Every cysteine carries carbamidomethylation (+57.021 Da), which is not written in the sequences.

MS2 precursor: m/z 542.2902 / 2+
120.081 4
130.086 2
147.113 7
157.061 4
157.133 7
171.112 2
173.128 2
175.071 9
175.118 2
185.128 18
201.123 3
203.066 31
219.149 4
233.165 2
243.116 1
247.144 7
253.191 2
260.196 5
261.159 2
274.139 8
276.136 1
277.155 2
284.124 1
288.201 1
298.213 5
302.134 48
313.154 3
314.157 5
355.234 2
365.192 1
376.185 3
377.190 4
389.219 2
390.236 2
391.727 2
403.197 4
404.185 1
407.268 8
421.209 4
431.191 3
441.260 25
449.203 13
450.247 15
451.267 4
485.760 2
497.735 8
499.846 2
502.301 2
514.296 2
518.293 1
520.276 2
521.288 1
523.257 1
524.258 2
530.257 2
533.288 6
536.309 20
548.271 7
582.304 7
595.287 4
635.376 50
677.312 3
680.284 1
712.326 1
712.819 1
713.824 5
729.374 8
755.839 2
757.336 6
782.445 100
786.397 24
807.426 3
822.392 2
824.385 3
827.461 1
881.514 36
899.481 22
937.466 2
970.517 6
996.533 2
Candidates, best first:
#1 SDVFVEFLK (high)
Formula: C52H78N10O15
Precursor mass error: +1.0 ppm
Explained intensity: 68%
Cleavages seen: 8 of 8
Measured neutral mass: 1082.566 Da
Order not shown by the fragments: none
Peak identities:
m/z 120.081: Imm-F
m/z 130.086: y1-NH3
m/z 147.113: y1
m/z 175.071: a2
m/z 203.066: b2
m/z 219.149: int. VF-CO
m/z 233.165: int. FL-CO
m/z 247.144: int. VF
m/z 260.196: y2
m/z 261.159: int. FL
m/z 274.139: a3
m/z 284.124: b3-H2O
m/z 302.134: b3
m/z 376.185: int. FVE
m/z 390.236: y3-NH3
m/z 391.727: y6(2+)
m/z 407.268: y3
m/z 421.209: a4
m/z 431.191: b4-H2O
m/z 441.260: y7(2+)
m/z 449.203: b4
m/z 518.293: y4-H2O
m/z 520.276: a5
m/z 523.257: int. FVEF
m/z 530.257: b5-H2O
m/z 533.288: precursor-H2O(2+)
m/z 536.309: y4
m/z 548.271: b5
m/z 635.376: y5
m/z 677.312: b6
m/z 782.445: y6
m/z 824.385: b7
m/z 881.514: y7
m/z 937.466: b8
m/z 996.533: y8

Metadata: Sample details: run type: standard. Fragmentation mode: HCD. The peptides are synthetic standards.